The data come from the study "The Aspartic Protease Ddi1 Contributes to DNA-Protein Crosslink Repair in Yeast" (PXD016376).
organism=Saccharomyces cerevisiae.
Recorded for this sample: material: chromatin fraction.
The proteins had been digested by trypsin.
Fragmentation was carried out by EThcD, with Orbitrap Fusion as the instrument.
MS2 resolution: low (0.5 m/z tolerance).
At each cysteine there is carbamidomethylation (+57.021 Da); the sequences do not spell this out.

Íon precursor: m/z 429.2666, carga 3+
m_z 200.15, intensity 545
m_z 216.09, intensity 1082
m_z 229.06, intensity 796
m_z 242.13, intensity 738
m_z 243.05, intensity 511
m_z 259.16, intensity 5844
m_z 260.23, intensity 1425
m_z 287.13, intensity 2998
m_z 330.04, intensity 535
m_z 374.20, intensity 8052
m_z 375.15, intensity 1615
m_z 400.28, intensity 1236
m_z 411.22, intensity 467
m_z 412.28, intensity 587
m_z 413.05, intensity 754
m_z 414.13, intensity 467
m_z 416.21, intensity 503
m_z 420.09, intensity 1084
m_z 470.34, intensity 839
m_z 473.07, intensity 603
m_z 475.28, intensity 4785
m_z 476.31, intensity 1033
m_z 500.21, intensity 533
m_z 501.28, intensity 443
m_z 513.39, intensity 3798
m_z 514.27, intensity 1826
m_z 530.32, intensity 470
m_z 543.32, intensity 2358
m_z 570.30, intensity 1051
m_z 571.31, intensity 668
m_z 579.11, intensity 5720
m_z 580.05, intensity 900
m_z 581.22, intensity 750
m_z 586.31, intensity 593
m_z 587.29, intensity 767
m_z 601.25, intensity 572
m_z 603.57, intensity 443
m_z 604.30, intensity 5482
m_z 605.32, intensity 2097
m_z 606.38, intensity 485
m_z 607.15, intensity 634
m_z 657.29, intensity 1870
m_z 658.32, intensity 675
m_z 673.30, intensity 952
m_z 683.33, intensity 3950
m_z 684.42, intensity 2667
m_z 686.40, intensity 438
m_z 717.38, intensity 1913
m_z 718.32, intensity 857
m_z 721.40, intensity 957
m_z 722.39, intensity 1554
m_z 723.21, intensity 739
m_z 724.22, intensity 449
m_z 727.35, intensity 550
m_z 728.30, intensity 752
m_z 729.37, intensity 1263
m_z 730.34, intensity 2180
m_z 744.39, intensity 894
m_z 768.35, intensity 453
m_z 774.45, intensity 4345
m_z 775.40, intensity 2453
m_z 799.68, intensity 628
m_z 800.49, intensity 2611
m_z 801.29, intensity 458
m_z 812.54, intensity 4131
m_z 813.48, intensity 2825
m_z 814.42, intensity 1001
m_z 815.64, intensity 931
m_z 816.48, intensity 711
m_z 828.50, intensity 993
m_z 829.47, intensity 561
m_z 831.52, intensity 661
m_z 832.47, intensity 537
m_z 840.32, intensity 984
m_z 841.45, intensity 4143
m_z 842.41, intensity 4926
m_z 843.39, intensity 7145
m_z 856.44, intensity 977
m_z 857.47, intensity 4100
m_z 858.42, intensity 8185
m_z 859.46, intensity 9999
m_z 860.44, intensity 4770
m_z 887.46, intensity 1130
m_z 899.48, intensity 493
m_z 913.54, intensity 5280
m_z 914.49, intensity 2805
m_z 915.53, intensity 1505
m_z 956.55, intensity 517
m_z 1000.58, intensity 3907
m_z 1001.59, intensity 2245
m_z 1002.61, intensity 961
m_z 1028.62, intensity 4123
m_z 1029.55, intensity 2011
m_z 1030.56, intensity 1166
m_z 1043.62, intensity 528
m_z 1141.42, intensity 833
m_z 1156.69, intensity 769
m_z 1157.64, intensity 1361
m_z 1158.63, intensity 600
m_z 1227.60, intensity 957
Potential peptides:
#1 KIDTEIGLIRK - 99%
Theoretical neutral mass: 1284.7765 Da; Mass error: +1.1 ppm; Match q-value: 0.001; Source protein: Nuclear segregation protein BFR1 (BFR1, P38934); Protein positions: 29-39; Protein's organism: Saccharomyces cerevisiae; Order taken from the database: none
Ion assignments: 374.20 c3, 259.16 c2, 579.11 c10^2, 604.30 c5, 913.54 z8, 475.28 c4, 774.45 c7, 812.54 z7, 1028.62 z9, 683.33 z6 or b6-17, 1000.58 c9, 513.39 z4, 287.13 z2, 717.38 c6, 1157.64 y10, 400.28 z3, 887.46 c8, 570.30 z5 or b10^2, 828.50 y7, 1156.69 c10, 242.13 b2, 416.21 y3